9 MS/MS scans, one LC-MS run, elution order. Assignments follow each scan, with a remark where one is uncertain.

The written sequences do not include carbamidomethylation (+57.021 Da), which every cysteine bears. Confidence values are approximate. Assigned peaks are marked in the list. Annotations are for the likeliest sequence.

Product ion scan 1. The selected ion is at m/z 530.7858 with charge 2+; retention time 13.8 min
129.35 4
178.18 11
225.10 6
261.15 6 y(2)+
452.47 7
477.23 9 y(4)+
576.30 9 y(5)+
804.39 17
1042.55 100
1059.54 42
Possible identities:
  QKEVVSENK: 90%

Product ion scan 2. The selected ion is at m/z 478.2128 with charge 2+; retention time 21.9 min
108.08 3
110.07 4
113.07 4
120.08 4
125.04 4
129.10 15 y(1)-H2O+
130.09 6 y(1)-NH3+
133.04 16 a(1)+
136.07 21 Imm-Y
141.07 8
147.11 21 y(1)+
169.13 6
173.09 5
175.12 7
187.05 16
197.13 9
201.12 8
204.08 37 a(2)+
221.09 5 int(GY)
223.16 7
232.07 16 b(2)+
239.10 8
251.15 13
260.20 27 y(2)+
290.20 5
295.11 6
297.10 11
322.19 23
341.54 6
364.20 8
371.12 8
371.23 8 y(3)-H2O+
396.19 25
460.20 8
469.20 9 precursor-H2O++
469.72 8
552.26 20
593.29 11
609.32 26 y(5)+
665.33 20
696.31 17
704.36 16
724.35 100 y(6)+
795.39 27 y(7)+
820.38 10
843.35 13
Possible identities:
  CADGYELK: 90%

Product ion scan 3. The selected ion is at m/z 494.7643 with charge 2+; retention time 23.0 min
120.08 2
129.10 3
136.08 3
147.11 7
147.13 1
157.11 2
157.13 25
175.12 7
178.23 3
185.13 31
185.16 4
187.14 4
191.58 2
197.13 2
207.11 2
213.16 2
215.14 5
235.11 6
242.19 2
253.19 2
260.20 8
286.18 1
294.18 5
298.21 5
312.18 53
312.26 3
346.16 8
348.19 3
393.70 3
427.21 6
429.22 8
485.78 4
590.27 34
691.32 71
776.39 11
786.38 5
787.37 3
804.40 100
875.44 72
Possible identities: no confident match

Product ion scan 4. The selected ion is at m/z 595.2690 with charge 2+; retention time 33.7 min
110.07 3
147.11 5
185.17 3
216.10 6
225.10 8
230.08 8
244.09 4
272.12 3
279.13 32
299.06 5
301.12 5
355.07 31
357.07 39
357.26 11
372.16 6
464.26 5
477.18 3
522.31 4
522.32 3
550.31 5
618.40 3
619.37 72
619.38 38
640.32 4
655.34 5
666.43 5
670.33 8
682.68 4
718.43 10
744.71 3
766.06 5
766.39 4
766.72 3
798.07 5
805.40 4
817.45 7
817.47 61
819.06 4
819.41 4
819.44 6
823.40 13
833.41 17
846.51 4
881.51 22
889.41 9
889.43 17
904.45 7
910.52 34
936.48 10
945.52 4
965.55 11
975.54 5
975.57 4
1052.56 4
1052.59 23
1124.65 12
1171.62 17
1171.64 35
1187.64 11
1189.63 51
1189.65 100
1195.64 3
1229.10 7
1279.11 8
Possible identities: unassigned

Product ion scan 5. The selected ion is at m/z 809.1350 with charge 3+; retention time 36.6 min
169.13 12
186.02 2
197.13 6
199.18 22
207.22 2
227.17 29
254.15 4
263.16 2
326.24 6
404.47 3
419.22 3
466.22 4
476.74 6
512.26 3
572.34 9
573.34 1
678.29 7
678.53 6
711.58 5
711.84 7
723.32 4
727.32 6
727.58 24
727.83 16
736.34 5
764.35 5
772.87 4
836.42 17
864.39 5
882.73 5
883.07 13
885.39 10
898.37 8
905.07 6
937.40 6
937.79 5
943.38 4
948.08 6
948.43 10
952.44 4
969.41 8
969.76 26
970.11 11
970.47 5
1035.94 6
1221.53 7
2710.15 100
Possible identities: none found

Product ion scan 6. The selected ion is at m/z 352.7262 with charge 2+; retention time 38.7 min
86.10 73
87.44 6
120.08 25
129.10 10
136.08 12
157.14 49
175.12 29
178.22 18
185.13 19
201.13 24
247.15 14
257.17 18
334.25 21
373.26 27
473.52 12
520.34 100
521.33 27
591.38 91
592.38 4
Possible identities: no reliable match

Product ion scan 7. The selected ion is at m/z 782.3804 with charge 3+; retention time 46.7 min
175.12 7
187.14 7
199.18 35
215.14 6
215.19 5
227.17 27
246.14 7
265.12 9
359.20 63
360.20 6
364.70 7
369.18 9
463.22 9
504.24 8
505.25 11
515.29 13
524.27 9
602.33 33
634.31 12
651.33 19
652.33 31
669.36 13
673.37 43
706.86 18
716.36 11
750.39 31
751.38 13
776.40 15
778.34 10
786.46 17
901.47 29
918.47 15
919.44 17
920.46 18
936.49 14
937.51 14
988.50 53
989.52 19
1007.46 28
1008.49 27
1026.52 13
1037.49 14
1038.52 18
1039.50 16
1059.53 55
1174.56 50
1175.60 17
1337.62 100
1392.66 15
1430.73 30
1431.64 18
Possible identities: unknown

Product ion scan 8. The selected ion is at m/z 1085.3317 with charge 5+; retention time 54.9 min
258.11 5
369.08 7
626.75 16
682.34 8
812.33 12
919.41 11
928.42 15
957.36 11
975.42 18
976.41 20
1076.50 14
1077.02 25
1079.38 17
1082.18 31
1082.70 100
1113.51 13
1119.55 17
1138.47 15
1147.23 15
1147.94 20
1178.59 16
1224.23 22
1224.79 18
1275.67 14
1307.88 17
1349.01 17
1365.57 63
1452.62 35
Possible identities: not identified

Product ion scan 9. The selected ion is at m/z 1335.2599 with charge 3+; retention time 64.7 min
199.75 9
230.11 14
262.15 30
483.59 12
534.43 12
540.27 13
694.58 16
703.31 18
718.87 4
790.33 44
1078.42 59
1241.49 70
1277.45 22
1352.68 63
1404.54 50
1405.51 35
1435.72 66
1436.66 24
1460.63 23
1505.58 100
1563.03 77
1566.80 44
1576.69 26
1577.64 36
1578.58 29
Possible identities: no reliable match

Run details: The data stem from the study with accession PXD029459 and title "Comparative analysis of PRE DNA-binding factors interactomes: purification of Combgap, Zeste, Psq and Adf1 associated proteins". The sample originates from Drosophila melanogaster. Sample conditions: strain: S2 cells; material: nuclear extract; extract: immunoprecipitation eluate. Proteolysis was carried out with trypsin. Spectra were acquired on Orbitrap Fusion Lumos.